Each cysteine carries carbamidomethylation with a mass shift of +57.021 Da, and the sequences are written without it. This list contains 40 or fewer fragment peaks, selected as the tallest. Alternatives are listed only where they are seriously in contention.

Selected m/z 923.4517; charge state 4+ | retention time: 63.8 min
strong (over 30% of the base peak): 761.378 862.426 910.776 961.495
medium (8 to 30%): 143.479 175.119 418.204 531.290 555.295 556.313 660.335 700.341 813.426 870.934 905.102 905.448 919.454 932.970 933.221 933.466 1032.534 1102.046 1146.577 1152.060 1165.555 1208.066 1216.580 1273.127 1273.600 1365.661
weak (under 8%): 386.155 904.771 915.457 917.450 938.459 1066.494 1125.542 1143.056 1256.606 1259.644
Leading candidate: [Acetyl]-VDELKGTLQTMMAENIRDNTELNAVTTELQDR
Match probability: 30%
Other possibilities: none of these (70%)
Measured neutral mass: 3689.778 Da
Peak annotations:
175.119: y1
386.155: b3
418.204: y3
531.290: y4
555.295: b10-H2O²⁺
660.335: y5
761.378: y6
862.426: y7
910.776: b24³⁺
961.495: y8
1032.534: y9
1143.056: b20-H2O²⁺
1146.577: y10
1152.060: b20²⁺
1208.066: b21-NH3²⁺
1216.580: b21²⁺
1259.644: y11
1273.127: b22²⁺
1273.600: y22-H2O²⁺
1365.661: b24²⁺

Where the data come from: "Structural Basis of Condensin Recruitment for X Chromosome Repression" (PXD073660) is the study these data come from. The material is from Caenorhabditis elegans. Recorded for this sample: treatment: BS3 cross-linking; dose: 0.5 mM BS3; extract: in-gel trypsin digest of cross-linked bands. Proteolysis was carried out with trypsin. Instrument | Orbitrap Ascend.